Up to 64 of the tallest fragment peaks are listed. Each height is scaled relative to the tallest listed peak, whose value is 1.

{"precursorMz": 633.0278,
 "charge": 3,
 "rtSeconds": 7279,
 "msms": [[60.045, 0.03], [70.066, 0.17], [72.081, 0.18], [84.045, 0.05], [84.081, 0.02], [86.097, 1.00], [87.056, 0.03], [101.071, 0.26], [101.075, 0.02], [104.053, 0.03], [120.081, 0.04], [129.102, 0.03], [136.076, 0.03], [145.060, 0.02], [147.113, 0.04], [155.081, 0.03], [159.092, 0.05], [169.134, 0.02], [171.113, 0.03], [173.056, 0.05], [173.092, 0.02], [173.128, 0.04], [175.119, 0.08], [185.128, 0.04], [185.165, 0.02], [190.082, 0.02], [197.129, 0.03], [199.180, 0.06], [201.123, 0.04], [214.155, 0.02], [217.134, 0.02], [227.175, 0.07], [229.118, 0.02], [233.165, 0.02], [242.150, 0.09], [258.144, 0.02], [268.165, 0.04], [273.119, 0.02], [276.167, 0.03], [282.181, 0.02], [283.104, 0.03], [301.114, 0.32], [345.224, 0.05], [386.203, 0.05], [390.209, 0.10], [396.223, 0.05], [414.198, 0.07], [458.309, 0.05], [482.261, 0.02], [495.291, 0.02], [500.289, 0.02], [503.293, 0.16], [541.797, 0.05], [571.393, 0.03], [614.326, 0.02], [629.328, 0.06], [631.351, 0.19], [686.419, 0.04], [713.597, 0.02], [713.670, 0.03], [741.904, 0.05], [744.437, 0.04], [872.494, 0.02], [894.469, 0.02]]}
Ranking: {"FPALAEPVSLGALQLNTR": 0.90}
PTMs: none | Precursor error: +7.7 ppm | Explained intensity: 67% | Bonds covered: 9 of 17 | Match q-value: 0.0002 | From protein: Xenobiotic reductase (CNAG_01112, J9VR03) | Protein positions: 6-23 | Species: Cryptococcus neoformans | Observed mass: 1896.062 Da | Order taken from the database: F1-A5, P7-L10, G11-A12
Labelled peaks: 86.097 imm. L/I; 101.071 imm. Q; 631.351 y5; 72.081 imm. V; 70.066 imm. P; 503.293 y4; 390.209 y3; 242.150 int. LQ; 175.119 y1; 629.328 b6; 84.045 imm. E-H2O; 201.123 int. SL; 744.437 y6; 173.128 int. SL-CO; 120.081 imm. F; 185.128 int. AL; 276.167 y2; 171.113 int. LG; 60.045 imm. S; 87.056 imm. N; 197.129 int. PV; 258.144 int. SLG; 169.134 int. PV-CO; 894.469 b9-H2O; 614.326 y5-NH3; 214.155 int. LQ-CO; 872.494 y8; 500.289 b5; 482.261 int. PALAE; 217.134 a2; 282.181 int. PAL
Looks chimeric with: GDQIPGLQVNGMDILAVR, charge 3, m/z 632.67; its peaks: 173.056 b2; 301.114 b3; 345.224 y3; 414.198 b4; 458.309 y4; 571.393 y5; 686.419 y6

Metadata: The sample was prepared from Cryptococcus neoformans VNI. Experimental condition: strain: clinical isolate 2807 (VNI); material: cytoplasmic protein extract of yeast cells; medium: minimal medium. Enzyme used for proteolysis: trypsin. The data come from Q Exactive HF.